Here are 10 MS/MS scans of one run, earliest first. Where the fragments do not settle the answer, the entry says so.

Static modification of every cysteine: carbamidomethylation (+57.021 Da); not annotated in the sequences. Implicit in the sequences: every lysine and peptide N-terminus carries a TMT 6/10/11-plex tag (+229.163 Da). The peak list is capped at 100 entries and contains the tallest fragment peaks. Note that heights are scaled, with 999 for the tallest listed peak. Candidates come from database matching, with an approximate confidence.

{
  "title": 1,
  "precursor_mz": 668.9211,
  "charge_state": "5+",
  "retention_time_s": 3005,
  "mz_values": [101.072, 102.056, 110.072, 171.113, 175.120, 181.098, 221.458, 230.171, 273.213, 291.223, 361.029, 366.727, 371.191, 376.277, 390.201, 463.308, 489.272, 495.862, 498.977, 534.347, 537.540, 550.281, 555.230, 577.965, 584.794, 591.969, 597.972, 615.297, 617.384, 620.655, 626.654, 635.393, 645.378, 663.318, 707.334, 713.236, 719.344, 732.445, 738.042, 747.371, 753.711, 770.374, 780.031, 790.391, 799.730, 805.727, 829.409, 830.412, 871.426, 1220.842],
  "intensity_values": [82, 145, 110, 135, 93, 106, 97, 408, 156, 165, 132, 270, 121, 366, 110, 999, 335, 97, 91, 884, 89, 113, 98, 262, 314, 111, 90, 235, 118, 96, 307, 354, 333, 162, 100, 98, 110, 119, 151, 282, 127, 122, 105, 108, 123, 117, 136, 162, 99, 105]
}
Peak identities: imm Q at 101.072 | imm E at 102.056 | imm H at 110.072 | whole tag at 230.171 | y5++ at 366.727 | y1 at 376.277 | b1 at 390.201 | y2 at 463.308 | b2 at 489.272 | y3 at 534.347 | b7++ at 550.281 | b8-H3PO4++ at 584.794 | y4-H2O at 617.384 | y4 at 635.393 | y5 at 732.445 | b5 at 829.409
Best candidate: CVPQDNRS[Phospho]PHRS[Phospho]PVQSAESSPTASK
Match probability: 45%
Other contenders: CVPQDNRS[Phospho]PHRSPVQSAESS[Phospho]PTASK [15%]; CVPQDNRS[Phospho]PHRSPVQS[Phospho]AESSPTASK [10%]; CVPQDNRSPHRS[Phospho]PVQSAESS[Phospho]PTASK [5%]
These differ only in where the modification sits.
Measured neutral mass: 3339.569 Da

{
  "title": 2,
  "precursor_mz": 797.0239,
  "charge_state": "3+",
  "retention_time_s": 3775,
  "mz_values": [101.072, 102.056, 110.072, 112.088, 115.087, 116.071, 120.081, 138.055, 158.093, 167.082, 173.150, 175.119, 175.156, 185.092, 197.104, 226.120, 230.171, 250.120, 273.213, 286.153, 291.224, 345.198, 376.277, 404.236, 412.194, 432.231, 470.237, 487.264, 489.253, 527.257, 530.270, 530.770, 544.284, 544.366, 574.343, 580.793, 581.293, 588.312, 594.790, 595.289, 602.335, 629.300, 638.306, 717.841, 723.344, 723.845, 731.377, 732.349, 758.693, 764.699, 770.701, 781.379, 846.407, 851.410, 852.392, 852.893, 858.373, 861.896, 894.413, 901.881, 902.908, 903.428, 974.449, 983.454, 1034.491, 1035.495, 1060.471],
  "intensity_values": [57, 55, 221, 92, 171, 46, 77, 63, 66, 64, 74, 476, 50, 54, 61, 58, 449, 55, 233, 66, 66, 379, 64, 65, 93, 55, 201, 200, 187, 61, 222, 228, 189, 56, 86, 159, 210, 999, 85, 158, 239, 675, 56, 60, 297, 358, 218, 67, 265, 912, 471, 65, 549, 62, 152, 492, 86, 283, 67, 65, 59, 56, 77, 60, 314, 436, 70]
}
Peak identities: imm Q at 101.072 | imm E at 102.056 | imm R-NH3 at 112.088 | imm F at 120.081 | y1-NH3 at 158.093 | PS-H2O internal at 167.082 | y1 at 175.119 | PS internal at 185.092 | whole tag at 230.171 | y2-NH3 at 286.153 | b1 at 345.198 | a2 at 404.236 | b2 at 432.231 | y4-NH3 at 470.237 | y4 at 487.264 | b3 at 489.253 | b8++ at 530.270 | b8++ isotope at 530.770 | a4 at 574.343 | y5 at 588.312 | b9++ at 594.790 | b4 at 602.335 | b10-H3PO4++ at 629.300 | y13-H3PO4++ at 723.344 | y13-H3PO4++ isotope at 723.845 | b5 at 731.377 | b6 at 846.407 | b14-H3PO4++ at 852.392 | b15-H3PO4++ at 902.908 | b7 at 903.428 | y9 at 1034.491
Best candidate: DSGLEDGRES[Phospho]PSFDTPSQR
Match probability: 99%
Other contenders: none found
Molecular formula: C92[13C]4H151N27[15N]O41P; Protein: Sodium-driven chloride bicarbonate exchanger (Slc4a10, Q5DTL9); Measured neutral mass: 2388.050 Da

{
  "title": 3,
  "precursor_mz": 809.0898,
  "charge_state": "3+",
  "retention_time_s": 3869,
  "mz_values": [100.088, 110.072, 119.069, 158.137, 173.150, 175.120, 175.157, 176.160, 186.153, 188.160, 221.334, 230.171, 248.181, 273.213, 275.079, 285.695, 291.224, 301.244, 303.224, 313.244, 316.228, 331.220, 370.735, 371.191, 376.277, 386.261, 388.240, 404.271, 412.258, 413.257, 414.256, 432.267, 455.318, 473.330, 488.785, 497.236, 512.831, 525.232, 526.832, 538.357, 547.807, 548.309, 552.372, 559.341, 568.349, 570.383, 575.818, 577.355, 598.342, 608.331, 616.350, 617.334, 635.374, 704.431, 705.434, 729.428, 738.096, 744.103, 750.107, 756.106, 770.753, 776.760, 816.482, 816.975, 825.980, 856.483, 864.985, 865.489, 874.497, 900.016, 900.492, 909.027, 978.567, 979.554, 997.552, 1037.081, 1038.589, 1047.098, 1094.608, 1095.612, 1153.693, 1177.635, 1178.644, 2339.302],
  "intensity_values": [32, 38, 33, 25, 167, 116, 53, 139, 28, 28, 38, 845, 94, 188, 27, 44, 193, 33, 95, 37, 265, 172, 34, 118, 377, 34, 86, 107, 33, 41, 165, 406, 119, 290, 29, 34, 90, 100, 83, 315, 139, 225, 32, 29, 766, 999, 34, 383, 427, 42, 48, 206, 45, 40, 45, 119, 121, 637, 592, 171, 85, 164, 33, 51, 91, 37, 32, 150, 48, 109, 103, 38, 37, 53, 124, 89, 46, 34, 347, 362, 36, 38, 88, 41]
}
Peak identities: whole tag at 230.171 | y3++ at 285.695 | a1 at 303.224 | b1 at 331.220 | y1 at 376.277 | a2 at 404.271 | b2-H2O at 414.256 | b2 at 432.267 | y2-H2O at 455.318 | y2 at 473.330 | PPGSGE internal at 525.232 | b6-H3PO4++ at 526.832 | y9++ at 547.807 | y3-H2O at 552.372 | y3 at 570.383 | b6++ at 575.818 | b4-H3PO4 at 598.342 | b7-H3PO4++ at 617.334 | y12-H3PO4++ at 816.482 | y8 at 997.552 | y9 at 1094.608 | y9 isotope at 1095.612 | y10-H3PO4 at 1177.635
Best candidate: TTPS[Phospho]PKT[Phospho]PPGSGEPPK
Match probability: 98%
Other contenders: none found
Molecular formula: C93[13C]12H174N21[15N]3O36P2; Protein: Microtubule-associated protein tau (Mapt, P10637); Measured neutral mass: 2424.248 Da

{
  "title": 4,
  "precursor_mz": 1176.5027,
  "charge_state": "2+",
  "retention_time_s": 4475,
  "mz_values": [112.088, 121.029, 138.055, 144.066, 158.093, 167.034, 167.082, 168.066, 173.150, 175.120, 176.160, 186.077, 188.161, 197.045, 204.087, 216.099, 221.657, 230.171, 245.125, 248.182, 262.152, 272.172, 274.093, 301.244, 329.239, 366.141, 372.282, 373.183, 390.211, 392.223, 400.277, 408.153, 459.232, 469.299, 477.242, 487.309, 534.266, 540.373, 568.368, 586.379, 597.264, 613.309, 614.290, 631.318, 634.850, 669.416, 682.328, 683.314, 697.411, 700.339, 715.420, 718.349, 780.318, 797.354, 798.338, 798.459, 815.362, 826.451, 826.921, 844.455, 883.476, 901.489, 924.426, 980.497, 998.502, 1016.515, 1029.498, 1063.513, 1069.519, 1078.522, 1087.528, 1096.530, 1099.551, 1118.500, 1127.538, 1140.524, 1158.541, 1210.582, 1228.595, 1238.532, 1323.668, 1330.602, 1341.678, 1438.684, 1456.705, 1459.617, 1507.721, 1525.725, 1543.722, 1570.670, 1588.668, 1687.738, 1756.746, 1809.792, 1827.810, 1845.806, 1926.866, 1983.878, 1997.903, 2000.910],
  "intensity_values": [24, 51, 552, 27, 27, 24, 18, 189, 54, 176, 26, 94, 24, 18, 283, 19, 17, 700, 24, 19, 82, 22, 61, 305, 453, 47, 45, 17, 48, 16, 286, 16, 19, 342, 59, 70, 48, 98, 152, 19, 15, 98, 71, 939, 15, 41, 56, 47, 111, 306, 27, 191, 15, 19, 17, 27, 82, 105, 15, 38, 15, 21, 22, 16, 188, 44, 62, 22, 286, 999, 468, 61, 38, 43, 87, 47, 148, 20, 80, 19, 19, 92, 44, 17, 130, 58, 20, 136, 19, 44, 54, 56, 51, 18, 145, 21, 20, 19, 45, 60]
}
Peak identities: imm R-NH3 at 112.088 | y1-NH3 at 158.093 | y1 at 175.120 | SQ internal at 216.099 | whole tag at 230.171 | y2-NH3 at 245.125 | y2 at 262.152 | a1 at 301.244 | b1 at 329.239 | a2 at 372.282 | y3-NH3 at 373.183 | y3 at 390.211 | b2 at 400.277 | y4-H2O at 459.232 | b3-H3PO4 at 469.299 | y4 at 477.242 | y5 at 534.266 | b4-H3PO4 at 568.368 | y6-H2O at 613.309 | y6-NH3 at 614.290 | y6 at 631.318 | b5-H3PO4 at 697.411 | y7-H3PO4 at 700.339 | y8-H3PO4 at 815.362 | b6-H3PO4 at 826.451 | b7-H3PO4 at 883.476 | b6 at 924.426 | b8-H3PO4 at 998.502 | y10-H3PO4 at 1029.498 | b9-H3PO4 at 1127.538 | y11-H3PO4 at 1158.541 | b10-H3PO4 at 1228.595 | y13-H3PO4 at 1330.602 | b11-H3PO4 at 1341.678 | b12-H3PO4 at 1456.705 | y15-H3PO4 at 1588.668 | y16-H3PO4 at 1687.738
Best candidate: VAS[Phospho]VEEGDETLDS[Phospho]PGSQSR
Match probability: 99%
Other contenders: none found
Molecular formula: C86[13C]4H149N24[15N]O44P2; Protein: 1-phosphatidylinositol 4,5-bisphosphate phosphodiesterase eta-2 (Plch2, A2AP18); Measured neutral mass: 2350.991 Da

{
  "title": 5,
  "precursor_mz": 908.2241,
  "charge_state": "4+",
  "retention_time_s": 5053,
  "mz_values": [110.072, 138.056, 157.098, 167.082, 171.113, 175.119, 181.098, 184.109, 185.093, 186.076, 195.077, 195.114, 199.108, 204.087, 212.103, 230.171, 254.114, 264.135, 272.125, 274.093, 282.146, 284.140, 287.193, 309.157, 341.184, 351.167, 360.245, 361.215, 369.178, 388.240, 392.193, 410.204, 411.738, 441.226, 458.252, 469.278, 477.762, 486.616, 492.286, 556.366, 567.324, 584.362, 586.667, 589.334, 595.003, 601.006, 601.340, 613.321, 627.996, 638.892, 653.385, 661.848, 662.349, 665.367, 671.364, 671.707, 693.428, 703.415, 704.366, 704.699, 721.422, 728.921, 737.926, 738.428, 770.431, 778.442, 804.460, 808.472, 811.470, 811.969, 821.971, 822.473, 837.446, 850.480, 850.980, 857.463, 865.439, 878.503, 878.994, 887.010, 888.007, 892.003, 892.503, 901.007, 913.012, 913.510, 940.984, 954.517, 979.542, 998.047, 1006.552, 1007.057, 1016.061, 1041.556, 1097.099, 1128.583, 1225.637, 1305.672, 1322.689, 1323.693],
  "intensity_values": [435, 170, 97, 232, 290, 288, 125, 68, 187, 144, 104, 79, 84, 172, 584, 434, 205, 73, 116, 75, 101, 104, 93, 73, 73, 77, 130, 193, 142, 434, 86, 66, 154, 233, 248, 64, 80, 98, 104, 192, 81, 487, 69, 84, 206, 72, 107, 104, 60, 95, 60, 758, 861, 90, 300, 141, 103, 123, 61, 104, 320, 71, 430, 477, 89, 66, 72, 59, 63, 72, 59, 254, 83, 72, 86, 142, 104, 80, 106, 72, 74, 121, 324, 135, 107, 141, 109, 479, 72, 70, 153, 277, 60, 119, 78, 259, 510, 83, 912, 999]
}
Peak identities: imm H at 110.072 | VG internal at 157.098 | PS-H2O internal at 167.082 | TP-CO internal at 171.113 | y1 at 175.119 | TP-H2O internal at 181.098 | PN-CO internal at 184.109 | PS internal at 185.093 | PP internal at 195.114 | TP internal at 199.108 | PN internal at 212.103 | whole tag at 230.171 | PSS-H2O internal at 254.114 | PPS-H2O internal at 264.135 | PSS internal at 272.125 | PPS internal at 282.146 | PW internal at 284.140 | b1 at 287.193 | PNP internal at 309.157 | PSVG internal at 341.184 | a2 at 360.245 | b5++ at 361.215 | PPSS internal at 369.178 | b2 at 388.240 | TPNP internal at 410.204 | b6++ at 411.738 | y3-NH3 at 441.226 | y3 at 458.252 | b9+++ at 469.278 | y9++ at 477.762 | a4 at 556.366 | b4 at 584.362 | y12++ at 613.321 | b8++ at 638.892 | y13++ at 661.848 | y13++ isotope at 662.349 | y6 at 671.364 | a5 at 693.428 | b9++ at 703.415 | b5 at 721.422 | b10-H3PO4++ at 737.926 | b10-H3PO4++ isotope at 738.428 | y7 at 770.431 | b6-H2O at 804.460 | b12-H3PO4++ at 821.971 | b6 at 822.473 | b13-H3PO4++ at 850.480 | b13-H3PO4++ isotope at 850.980 | y8 at 857.463 | b14-H3PO4++ at 901.007 | b14-H2O++ at 940.984 | y9 at 954.517 | b16-H3PO4++ at 1006.552 | b16-H3PO4++ isotope at 1007.057 | y10 at 1041.556 | y11 at 1128.583 | y12 at 1225.637 | y13-NH3 at 1305.672 | y13 at 1322.689 | y13 isotope at 1323.693
Best candidate: GTPVHTPKES[Phospho]PAGTPNPTPPSSPSVGGVPWR
Match probability: 99%
Other contenders: none found
Molecular formula: C153[13C]8H252N41[15N]2O50P; Protein: Serine/threonine-protein kinase BRSK2 (Brsk2, Q69Z98); Measured neutral mass: 3628.867 Da

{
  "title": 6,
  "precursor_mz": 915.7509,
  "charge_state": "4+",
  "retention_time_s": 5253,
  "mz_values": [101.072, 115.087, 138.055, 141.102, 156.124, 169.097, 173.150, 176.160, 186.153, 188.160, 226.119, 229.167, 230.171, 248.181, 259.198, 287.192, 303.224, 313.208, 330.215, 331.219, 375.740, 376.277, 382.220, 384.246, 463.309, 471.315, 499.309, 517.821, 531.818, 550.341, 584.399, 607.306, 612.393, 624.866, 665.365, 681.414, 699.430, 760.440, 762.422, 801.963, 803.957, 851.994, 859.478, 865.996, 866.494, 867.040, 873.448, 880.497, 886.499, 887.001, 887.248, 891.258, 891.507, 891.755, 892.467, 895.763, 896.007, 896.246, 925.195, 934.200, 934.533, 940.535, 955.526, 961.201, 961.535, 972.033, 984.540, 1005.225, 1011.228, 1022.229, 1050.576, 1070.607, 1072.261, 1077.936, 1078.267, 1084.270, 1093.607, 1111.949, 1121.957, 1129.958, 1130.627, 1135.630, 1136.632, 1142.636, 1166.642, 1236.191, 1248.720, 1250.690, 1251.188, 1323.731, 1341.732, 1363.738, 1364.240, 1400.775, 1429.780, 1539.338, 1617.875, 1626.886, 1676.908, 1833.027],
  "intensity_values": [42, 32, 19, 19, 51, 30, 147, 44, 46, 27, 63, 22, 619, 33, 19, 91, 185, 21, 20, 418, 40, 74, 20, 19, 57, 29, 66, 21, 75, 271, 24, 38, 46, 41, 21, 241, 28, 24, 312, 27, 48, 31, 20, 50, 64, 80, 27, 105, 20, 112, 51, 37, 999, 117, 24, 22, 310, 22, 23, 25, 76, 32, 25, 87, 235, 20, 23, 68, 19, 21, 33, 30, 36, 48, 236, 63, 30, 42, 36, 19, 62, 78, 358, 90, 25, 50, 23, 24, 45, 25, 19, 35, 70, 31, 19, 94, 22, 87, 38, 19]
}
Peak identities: imm Q at 101.072 | whole tag at 230.171 | a1 at 303.224 | b1 at 331.219 | y1 at 376.277 | PQR internal at 382.220 | y2 at 463.309 | a3 at 471.315 | b3 at 499.309 | b8-H3PO4++ at 531.818 | y3 at 550.341 | a4 at 584.399 | b4 at 612.393 | y7++ at 624.866 | y4 at 665.365 | y8++ at 681.414 | y10++ at 760.440 | y5 at 762.422 | b13-H3PO4++ at 801.963 | y11++ at 803.957 | y12-NH3++ at 859.478 | b14-H3PO4++ at 865.996 | b14-H3PO4++ isotope at 866.494 | y6-H2O at 873.448 | prec-H3PO4++++ at 891.258 | y22+++ at 961.201 | y22+++ isotope at 961.535 | y14-NH3++ at 972.033 | b18-H3PO4++ at 1050.576 | y7 at 1248.720 | y19++ at 1250.690 | y19++ isotope at 1251.188
Best candidate: TPALS[Phospho]PQRPLTTQQPQSGTLKEPDSSK
Match probability: 95%
Other contenders: none found
Molecular formula: C147[13C]12H267N39[15N]3O53P; Protein: Synapsin-2 (Syn2, Q64332); Measured neutral mass: 3658.974 Da

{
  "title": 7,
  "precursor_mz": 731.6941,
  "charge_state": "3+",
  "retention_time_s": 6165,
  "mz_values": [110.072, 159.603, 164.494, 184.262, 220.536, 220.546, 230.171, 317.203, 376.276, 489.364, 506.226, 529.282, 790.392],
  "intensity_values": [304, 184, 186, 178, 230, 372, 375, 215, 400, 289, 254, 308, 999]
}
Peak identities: whole tag at 230.171 | b1 at 317.203 | y1 at 376.276 | y2 at 489.364 | b3 at 529.282 | b5 at 790.392
Best candidate: SPDFNLTGSQS[Phospho]NM[Oxidation]LK
Match probability: 35%
Other contenders: SPDFNLT[Phospho]GSQSNM[Oxidation]LK [30%]; SPDFNLTGS[Phospho]QSNM[Oxidation]LK [25%]
These differ only in where the modification sits.
Protein: Glutamate receptor ionotropic, NMDA 2A (Grin2a, P35436); Measured neutral mass: 2192.060 Da

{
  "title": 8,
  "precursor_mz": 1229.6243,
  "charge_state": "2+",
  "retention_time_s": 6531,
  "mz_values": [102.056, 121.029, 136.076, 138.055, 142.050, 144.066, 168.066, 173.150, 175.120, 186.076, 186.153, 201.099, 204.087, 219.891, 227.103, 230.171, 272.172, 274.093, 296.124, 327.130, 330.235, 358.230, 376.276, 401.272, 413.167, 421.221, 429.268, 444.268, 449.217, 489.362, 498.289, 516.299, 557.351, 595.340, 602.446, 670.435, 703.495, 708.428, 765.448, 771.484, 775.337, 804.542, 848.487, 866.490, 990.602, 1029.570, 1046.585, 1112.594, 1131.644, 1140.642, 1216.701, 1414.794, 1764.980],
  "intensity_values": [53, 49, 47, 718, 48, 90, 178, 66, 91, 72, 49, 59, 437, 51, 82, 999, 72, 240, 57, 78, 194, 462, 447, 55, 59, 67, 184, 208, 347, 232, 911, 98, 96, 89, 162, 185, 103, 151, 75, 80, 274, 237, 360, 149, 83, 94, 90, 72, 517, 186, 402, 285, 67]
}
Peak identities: imm E at 102.056 | whole tag at 230.171 | a1 at 330.235 | b1 at 358.230 | y1 at 376.276 | a2 at 401.272 | PEAD internal at 413.167 | b2 at 429.268 | y2 at 489.362 | b3-H3PO4 at 498.289 | b4-H3PO4 at 595.340 | y3 at 602.446 | y4 at 703.495 | b5-H3PO4 at 708.428 | b6-H3PO4 at 765.448 | y5 at 804.542 | y7 at 990.602 | y9 at 1216.701 | y11 at 1414.794
Best candidate: QAS[Phospho]PLGT[Phospho]PTPEADTTLLK
Match probability: 55%
Other contenders: QAS[Phospho]PLGTPT[Phospho]PEADTTLLK [35%]
These differ only in where the modification sits.
Protein: GTP-binding protein REM 2 (Rem2, Q8VEL9); Measured neutral mass: 2457.234 Da

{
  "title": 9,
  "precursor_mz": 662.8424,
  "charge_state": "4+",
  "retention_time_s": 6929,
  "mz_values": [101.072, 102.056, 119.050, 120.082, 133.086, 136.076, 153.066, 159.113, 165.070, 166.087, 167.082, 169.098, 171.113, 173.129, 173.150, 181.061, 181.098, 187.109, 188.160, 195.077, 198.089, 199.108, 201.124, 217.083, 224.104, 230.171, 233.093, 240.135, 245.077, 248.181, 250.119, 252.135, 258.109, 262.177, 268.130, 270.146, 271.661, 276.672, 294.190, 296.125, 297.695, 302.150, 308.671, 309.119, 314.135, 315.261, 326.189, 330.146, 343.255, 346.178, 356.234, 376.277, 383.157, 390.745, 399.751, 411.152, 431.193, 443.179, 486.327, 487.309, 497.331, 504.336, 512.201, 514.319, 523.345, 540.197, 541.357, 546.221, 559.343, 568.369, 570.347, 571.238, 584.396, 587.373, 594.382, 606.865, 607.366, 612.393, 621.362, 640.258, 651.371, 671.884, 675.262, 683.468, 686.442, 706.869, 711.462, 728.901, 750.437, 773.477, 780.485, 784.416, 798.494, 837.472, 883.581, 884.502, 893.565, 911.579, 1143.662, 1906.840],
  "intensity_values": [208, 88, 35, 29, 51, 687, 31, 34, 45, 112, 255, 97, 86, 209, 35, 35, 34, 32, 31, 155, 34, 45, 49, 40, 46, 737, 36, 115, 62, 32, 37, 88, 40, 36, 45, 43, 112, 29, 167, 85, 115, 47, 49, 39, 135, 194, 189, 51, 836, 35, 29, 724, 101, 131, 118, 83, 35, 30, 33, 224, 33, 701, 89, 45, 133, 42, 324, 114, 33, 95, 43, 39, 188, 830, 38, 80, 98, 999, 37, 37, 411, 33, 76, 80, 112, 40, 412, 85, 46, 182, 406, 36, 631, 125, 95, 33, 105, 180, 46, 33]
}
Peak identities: imm Q at 101.072 | imm E at 102.056 | imm Y at 136.076 | VS-CO internal at 159.113 | VS-H2O internal at 169.098 | AV internal at 171.113 | SL-CO internal at 173.129 | PT-H2O internal at 181.098 | VS internal at 187.109 | PT internal at 199.108 | SL internal at 201.124 | TD internal at 217.083 | whole tag at 230.171 | DE internal at 245.077 | PTA-H2O internal at 252.135 | EQ internal at 258.109 | PTA internal at 270.146 | y3-CH4SO++ at 294.190 | PTD-H2O internal at 296.125 | PTD internal at 314.135 | a1 at 315.261 | y3++ at 326.189 | b1 at 343.255 | y1 at 376.277 | PTDE internal at 443.179 | y2-H2O at 486.327 | y2-NH3 at 487.309 | y2 at 504.336 | b3-H2O at 523.345 | b3 at 541.357 | PTDEQ internal at 571.238 | a4 at 584.396 | y3-CH4SO at 587.373 | b4-H2O at 594.382 | b4 at 612.393 | y3 at 651.371 | a5 at 683.468 | y4-CH4SO at 686.442 | b5 at 711.462 | y4 at 750.437 | y5-CH4SO at 773.477 | b6-H2O at 780.485 | b6 at 798.494 | y5 at 837.472 | a7 at 883.581 | b7-H2O at 893.565 | b7 at 911.579 | b9-H3PO4 at 1143.662
Best candidate: LPTAVSLYS[Phospho]PTDEQSVM[Oxidation]QK
Match probability: 90%
Other contenders: LPTAVSLYSPT[Phospho]DEQSVM[Oxidation]QK [10%]
These differ only in where the modification sits.
Molecular formula: C107[13C]8H189N24[15N]2O40PS; Protein: Protein piccolo (Pclo, Q9QYX7); Measured neutral mass: 2647.340 Da

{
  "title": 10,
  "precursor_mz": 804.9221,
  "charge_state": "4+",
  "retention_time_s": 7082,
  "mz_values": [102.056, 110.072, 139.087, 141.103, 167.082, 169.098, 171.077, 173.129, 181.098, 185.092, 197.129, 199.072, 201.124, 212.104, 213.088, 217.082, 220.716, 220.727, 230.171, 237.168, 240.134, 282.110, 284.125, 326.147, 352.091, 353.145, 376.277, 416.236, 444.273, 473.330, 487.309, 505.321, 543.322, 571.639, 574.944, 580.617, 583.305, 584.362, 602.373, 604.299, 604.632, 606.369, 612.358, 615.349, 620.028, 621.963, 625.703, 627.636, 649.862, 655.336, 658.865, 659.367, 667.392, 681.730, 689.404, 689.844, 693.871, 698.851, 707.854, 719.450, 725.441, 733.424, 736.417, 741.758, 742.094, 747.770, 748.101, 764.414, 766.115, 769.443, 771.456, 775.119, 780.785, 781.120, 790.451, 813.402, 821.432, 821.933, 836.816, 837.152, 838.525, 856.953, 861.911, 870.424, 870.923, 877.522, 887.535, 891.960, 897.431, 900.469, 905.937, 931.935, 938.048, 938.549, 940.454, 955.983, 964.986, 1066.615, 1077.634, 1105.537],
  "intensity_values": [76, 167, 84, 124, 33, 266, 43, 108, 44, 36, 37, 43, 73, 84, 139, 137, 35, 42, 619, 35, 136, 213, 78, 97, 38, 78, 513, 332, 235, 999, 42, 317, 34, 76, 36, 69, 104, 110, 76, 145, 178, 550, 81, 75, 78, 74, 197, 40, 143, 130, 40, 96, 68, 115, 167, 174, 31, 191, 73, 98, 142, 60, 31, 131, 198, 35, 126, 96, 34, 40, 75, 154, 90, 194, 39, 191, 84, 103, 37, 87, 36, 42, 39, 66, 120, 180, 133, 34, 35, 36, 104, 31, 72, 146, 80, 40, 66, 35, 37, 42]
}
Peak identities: imm E at 102.056 | whole tag at 230.171 | PNN internal at 326.147 | y1 at 376.277 | b5-H3PO4++ at 444.273 | y2-H2O at 487.309 | y2 at 505.321 | b7-H3PO4++ at 543.322 | b7-H2O++ at 583.305 | y3 at 606.369 | b9-H3PO4++ at 615.349 | b9-H2O++ at 655.336 | b10-H3PO4++ at 658.865 | b10-H2O++ at 698.851 | b10++ at 707.854 | y4 at 719.450 | b12-H3PO4++ at 764.414 | b12++ at 813.402 | b13-H3PO4++ at 821.432 | b13-H3PO4++ isotope at 821.933 | b14-H3PO4++ at 856.953 | b13-NH3++ at 861.911 | b13++ at 870.424 | b13++ isotope at 870.923 | y6 at 877.522 | b5-H3PO4 at 887.535 | b14-NH3++ at 897.431 | b15-H3PO4++ at 900.469 | b14++ at 905.937 | b15-H2O++ at 940.454 | b16-H3PO4++ at 964.986 | y8 at 1077.634 | b18-NH3++ at 1105.537
Best candidate: SSKGS[Phospho]PTGSSPNNASELSLASLTEK
Match probability: 85%
Other contenders: SS[Phospho]KGSPTGSSPNNASELSLASLTEK [5%]
These differ only in where the modification sits.
Molecular formula: C124[13C]12H230N32[15N]3O51P; Protein: Cytospin-B (Specc1, Q5SXY1); Measured neutral mass: 3215.659 Da

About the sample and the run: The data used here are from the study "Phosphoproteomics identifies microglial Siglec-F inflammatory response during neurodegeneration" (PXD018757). The sample material stems from Mus musculus. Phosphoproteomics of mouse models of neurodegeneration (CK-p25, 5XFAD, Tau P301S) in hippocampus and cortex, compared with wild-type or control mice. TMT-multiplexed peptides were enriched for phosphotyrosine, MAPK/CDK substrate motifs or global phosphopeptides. Recorded for this sample: method: TMT labelled, phosphopeptide enrichment, LC-MS/MS. For digestion, trypsin was used. Fragmentation method: HCD.